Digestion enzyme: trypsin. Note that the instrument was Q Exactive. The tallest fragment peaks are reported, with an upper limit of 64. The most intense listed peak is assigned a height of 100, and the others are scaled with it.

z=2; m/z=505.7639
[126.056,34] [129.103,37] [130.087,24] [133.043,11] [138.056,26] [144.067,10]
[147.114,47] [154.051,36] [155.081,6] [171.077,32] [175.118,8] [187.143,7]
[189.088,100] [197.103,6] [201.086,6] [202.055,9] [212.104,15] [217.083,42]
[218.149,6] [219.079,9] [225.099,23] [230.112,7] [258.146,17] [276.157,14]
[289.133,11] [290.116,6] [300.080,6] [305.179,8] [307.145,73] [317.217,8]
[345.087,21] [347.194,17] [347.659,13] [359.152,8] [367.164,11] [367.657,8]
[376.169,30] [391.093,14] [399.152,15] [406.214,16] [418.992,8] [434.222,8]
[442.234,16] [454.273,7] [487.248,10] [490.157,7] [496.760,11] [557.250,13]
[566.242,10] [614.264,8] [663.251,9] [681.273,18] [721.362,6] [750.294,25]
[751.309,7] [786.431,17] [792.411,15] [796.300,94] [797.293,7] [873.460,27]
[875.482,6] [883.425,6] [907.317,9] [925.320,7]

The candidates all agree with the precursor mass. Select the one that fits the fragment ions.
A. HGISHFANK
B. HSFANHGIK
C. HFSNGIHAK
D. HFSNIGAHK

HSFANHGIK, candidate B. In terms of matched b and y ions, the counts are 2 for A, 9 for B, 3 for C and 2 for D.

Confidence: 99%
Peaks accounted for:
- y1-H2O, 129.103
- y1-NH3, 130.087
- y1, 147.114
- a2, 197.103
- b2, 225.099
- y3, 317.217
- b6++, 347.659
- b7-H2O++, 367.164
- b7-NH3++, 367.657
- b7++, 376.169
- y4, 454.273
- parent-H2O++, 496.760
- b5, 557.250
- y7, 786.431
- y8, 873.460